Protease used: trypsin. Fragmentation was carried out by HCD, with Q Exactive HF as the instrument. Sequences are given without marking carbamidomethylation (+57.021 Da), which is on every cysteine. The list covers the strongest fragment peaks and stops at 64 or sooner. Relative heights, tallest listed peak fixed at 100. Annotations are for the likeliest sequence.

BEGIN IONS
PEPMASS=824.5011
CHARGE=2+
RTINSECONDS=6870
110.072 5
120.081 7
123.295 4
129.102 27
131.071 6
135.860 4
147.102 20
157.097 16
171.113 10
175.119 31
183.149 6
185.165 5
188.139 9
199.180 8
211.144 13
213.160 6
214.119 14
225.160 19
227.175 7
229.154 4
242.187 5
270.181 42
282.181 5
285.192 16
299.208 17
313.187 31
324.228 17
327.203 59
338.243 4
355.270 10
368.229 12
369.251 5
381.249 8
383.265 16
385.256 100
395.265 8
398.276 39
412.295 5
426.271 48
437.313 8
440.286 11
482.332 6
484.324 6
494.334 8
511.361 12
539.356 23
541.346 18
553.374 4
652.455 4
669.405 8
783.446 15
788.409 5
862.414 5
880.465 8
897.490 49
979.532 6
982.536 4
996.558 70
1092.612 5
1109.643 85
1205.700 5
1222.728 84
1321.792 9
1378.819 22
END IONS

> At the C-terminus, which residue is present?
It is arginine (R).

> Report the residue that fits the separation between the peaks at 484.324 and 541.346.
A residue mass of 57.021, that of glycine (G), matches the observed gap of 57.022.

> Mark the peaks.
a2	129.10
b2	157.10
int(IG)	171.11
y1	175.12
int(PL-CO)	183.15
int(VI-CO)	185.17
int(II-CO)	199.18
int(PL)	211.14
int(VI)	213.16
int(VN)	214.12
int(II)	227.18
a3	242.19
b3	270.18
a4	299.21
b4	327.20
y3-NH3	368.23
int(VIGV)	369.25
int(IGVI)	383.27
y3	385.26
a5	398.28
b5	426.27
int(IIVN)	440.29
y4	484.32
a6	511.36
b6	539.36
y5	541.35
y6	669.41
y7	783.45
y8-NH3	880.47
y8	897.49
y9-NH3	979.53
y9	996.56
y10-NH3	1092.61
y10	1109.64
y11-NH3	1205.70
y11	1222.73
y12	1321.79
y13	1378.82

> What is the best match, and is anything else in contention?
GVIGVIIVNNQGVPLR, near certain

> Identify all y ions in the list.
y1, y3, y4, y5, y6, y7, y8, y9, y10, y11, y12 and y13.